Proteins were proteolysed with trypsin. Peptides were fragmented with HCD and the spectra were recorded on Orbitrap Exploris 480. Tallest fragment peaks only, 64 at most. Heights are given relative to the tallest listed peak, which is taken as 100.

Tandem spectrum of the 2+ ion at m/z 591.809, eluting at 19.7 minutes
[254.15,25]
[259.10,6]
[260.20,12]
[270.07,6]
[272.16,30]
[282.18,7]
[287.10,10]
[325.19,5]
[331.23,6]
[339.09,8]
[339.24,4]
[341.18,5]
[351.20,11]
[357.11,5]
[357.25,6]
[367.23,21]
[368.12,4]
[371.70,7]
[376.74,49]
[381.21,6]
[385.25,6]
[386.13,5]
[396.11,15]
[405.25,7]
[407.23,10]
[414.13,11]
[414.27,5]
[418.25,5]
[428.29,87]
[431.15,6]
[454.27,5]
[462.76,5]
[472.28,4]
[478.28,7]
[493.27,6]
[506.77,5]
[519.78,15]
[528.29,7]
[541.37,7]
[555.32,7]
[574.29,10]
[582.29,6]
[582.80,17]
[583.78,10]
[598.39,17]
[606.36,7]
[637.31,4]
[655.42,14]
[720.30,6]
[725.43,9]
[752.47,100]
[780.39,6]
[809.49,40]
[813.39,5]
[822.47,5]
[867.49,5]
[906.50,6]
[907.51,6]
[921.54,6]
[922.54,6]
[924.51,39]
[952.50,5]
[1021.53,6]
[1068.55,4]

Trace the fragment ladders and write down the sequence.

The precursor is at m/z 591.809, its charge is 2+, and its neutral mass is 1181.603 Da.

y series | from C-terminus | start H2O + H+ (19.018):
y2 260.20: +241.18 = a gap that fits K + L/I (order open)
y3 331.23: +71.03 = A
y4 428.29: +97.06 = P
y5 541.37: +113.08 = L/I
y6 598.39: +57.02 = G
y7 655.42: +57.03 = G
y8 752.47: +97.05 = P
y9 809.49: +57.02 = G
y10 924.51: +115.02 = maybe D
What remains between the final y ion and the whole peptide (MH+)? 258.10 = maybe E + E

b fragments, read from the N-terminus, starting with one proton (1.007):
b? 259.10: +258.09 = maybe E + E
b? 431.15: +172.05 = a gap that fits D + G (order open)

So far the sequence reads <258.09><115.02>GPGGLPA<241.18>, with masses in place of the unread parts. Leu and Ile weigh the same, so both are written L.

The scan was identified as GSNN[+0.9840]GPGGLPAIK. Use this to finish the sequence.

The gap of 258.09 is GSN, calculated 258.096.
The gap of 115.02 is N[+0.9840], calculated 115.027.
The gap of 241.18 is IK, calculated 241.179.
Total: 1181.604 Da calculated, 1181.603 Da from the precursor.

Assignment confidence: confident, 99%
Fragment assignments: [(260.20, "y2"), (331.23, "y3"), (428.29, "y4"), (541.37, "y5"), (598.39, "y6"), (655.42, "y7"), (752.47, "y8"), (376.74, "y8^2"), (809.49, "y9"), (405.25, "y9^2"), (924.51, "y10"), (462.76, "y10^2"), (519.78, "y11^2"), (259.10, "b3"), (431.15, "b5"), (1021.53, "y11-NH3"), (357.11, "b4-NH3"), (414.13, "b5-NH3"), (582.80, "precursor-H2O^2"), (282.18, "int LPA"), (287.10, "int NN[+0.9840]G")]